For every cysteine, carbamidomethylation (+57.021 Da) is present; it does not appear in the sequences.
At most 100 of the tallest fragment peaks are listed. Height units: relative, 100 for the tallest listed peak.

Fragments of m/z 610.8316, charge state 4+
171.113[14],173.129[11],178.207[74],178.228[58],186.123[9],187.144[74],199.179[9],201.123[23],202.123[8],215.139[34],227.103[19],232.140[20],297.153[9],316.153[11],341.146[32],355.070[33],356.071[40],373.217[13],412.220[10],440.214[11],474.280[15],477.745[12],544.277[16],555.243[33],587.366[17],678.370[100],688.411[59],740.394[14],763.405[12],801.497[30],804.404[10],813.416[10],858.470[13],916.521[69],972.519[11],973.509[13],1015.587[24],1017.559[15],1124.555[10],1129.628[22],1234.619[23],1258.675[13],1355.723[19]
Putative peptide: TILSNQTVDIPENVDITLK(gg)GR (firm)
PTMs: a diglycine remnant of ubiquitin on K19
Chemical formula: C104H178N30O37
Monoisotopic mass: 2439.2969 Da
Precursor mass error: +0.2 ppm
Observed mass: 2439.297 Da
Order not fixed by the main ion series: T1-I2, L3-I10, G20-R21
Explained peaks:
y11^2: 678.370
a2: 187.144
y7: 916.521
y5: 688.411
b2: 215.139
internal PENVD: 555.243
internal PEN: 341.146
y6: 801.497
y8: 1015.587
internal LS: 201.123
y9: 1129.628
y2: 232.140
internal PE: 227.103
y11: 1355.723
y4: 587.366
y3: 474.280
b7-H2O: 740.394
y10: 1258.675
internal PENV: 440.214
internal TVD: 316.153
internal LS-CO: 173.129

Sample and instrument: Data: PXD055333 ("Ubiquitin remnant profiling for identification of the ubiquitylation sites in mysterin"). Source organism: Homo sapiens. Recorded for this sample: strain: HEK293T; material: cells; genotype: mysterin ATPase mutant (K2426A/K2775A) overexpression; extract: K-ε-GG ubiquitin remnant peptide enrichment. The digestion used trypsin. Precursors were fragmented using HCD; instrument: Orbitrap Fusion Lumos.